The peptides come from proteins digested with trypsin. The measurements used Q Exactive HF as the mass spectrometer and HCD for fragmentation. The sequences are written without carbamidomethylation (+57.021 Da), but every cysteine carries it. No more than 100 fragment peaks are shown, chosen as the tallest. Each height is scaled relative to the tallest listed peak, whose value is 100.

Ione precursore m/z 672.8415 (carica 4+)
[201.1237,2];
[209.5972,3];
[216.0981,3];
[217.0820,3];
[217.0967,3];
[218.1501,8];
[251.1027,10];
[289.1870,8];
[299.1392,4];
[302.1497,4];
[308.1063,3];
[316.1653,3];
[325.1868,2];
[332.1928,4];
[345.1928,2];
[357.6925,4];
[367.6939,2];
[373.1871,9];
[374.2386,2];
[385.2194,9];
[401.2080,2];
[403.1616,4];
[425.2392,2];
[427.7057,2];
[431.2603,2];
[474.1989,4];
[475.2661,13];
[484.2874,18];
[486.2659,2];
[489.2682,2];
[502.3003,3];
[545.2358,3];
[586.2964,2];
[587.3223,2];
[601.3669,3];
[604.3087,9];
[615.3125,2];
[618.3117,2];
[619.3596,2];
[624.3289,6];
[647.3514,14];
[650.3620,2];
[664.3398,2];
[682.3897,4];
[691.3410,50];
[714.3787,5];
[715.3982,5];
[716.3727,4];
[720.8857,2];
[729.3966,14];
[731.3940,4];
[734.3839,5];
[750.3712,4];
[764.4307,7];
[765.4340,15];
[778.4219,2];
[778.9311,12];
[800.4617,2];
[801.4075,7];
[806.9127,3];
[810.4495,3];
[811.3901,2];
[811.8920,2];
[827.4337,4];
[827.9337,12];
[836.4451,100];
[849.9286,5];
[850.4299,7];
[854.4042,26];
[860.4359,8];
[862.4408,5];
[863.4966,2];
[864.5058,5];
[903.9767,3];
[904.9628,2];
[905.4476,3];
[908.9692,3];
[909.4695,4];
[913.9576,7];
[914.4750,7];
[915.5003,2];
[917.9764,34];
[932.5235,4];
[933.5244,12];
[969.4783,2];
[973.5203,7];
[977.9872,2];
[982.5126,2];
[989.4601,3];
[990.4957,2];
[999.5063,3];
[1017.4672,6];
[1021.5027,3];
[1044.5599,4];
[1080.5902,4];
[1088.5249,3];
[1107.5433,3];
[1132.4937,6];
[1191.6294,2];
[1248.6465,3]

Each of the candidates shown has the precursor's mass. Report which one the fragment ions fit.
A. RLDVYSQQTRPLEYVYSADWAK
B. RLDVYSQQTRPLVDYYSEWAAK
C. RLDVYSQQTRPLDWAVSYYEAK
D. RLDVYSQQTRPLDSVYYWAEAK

B - RLDVYSQQTRPLVDYYSEWAAK. Count of matched b and y ions: 14 for A, 27 for B, 14 for C and 15 for D.

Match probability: 0.99
Explained peaks: y2-NH3 (201.1237); int. SQ (216.0981); int. SE (217.0820); y2 (218.1501); int. YS (251.1027); y3 (289.1870); b6 2+ (367.6939); b3 (385.2194); int. SEW (403.1616); int. PLVD (425.2392); y7 2+ (427.7057); int. SEWA (474.1989); y4 (475.2661); b4 (484.2874); y5-H2O (586.2964); y5 (604.3087); a5 (619.3596); b10 2+ (624.3289); b5 (647.3514); b11-NH3 2+ (664.3398); y6 (691.3410); b6-H2O (716.3727); b12-NH3 2+ (720.8857); b12 2+ (729.3966); b6 (734.3839); b13 2+ (778.9311); b14-H2O 2+ (827.4337); b14-NH3 2+ (827.9337); b14 2+ (836.4451); y14 2+ (849.9286); y14 2+ iso1 (850.4299); y7 (854.4042); b7 (862.4408); y15-NH3 2+ (905.4476); b15-H2O 2+ (908.9692); b15-NH3 2+ (909.4695); y15 2+ (913.9576); b15 2+ (917.9764); y16-NH3 2+ (969.4783); y16 2+ (977.9872); b8 (990.4957); b16 2+ (999.5063); y8 (1017.4672); y17 2+ (1021.5027); b18 2+ (1107.5433); y9 (1132.4937)